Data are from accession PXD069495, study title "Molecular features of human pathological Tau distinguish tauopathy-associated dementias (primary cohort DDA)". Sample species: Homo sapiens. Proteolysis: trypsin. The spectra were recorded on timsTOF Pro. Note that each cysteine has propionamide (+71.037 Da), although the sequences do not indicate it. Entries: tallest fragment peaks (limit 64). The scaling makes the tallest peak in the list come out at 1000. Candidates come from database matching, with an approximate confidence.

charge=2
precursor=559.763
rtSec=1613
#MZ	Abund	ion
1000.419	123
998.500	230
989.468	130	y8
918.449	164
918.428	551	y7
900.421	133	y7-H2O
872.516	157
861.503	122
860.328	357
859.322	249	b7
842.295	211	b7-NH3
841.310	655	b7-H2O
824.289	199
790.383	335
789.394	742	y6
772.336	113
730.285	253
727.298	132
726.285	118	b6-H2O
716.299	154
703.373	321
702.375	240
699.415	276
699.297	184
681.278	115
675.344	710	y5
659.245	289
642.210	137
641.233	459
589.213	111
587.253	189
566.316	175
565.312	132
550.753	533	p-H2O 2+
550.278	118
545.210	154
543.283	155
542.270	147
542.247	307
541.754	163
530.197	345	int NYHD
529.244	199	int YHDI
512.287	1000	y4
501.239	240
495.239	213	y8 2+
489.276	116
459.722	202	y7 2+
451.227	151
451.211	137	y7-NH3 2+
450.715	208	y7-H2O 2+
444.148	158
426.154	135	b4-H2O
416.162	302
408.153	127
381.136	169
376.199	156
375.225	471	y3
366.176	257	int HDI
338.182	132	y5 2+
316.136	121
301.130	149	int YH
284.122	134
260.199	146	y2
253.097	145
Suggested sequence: EAENYHDIK (high, 99%)
Modified residues: none | Backbone bonds with an ion: 7 of 8 | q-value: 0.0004 | Neutral mass: 1117.511 Da